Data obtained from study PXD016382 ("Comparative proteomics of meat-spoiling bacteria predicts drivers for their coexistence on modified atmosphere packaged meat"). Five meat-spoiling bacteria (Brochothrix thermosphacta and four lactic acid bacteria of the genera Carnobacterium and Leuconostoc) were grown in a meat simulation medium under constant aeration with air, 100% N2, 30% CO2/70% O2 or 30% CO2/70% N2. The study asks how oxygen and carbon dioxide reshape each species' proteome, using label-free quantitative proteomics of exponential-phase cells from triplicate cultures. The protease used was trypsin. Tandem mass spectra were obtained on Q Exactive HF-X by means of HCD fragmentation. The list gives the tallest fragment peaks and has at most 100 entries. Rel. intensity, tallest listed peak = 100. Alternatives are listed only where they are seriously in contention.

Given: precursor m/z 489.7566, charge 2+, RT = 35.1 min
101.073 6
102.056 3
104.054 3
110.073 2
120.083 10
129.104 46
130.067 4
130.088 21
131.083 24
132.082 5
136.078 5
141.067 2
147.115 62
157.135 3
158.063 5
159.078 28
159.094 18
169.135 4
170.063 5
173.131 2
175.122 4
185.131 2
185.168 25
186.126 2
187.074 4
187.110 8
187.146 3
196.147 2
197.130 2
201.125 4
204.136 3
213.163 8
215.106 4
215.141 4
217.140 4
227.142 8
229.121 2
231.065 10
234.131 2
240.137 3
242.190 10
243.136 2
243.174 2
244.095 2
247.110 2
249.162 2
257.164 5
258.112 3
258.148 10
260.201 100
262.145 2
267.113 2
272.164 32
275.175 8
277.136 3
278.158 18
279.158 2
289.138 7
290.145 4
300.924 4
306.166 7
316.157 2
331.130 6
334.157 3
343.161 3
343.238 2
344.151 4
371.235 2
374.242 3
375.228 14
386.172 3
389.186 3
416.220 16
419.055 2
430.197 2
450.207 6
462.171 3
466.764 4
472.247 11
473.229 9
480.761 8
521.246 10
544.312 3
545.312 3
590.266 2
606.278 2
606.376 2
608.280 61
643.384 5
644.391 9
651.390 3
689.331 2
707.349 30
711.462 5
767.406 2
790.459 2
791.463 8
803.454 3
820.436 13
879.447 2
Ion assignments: y(1) 147.12 | y(2) 278.16 | y(4) 450.21 | y(5) 521.25 | y(6) 608.28 | y(7) 707.35 | y(8) 820.44 | b(2) 159.08 | b(3) 272.16 | b(4) 371.24 | y(1)-H2O 129.10 | y(1)-NH3 130.09 | y(6)-H2O 590.27 | b(2)-H2O 141.07 | a(2) 131.08 | a(4) 343.24 | int(VSA-H2O) 240.14 | int(AGD) 244.10 | int(VSA) 258.15 | int(SAGD) 331.13 | Imm-M 104.05
Proposed sequence: SALVSAGDMK 99%
PTMs: none
Chemical formula: C40H71N11O15S
Theoretical neutral mass: 977.4852 Da
Precursor error: +13.7 ppm
Organism: Brochothrix thermosphacta
Order not shown by the fragments: S1-A2, G7-D8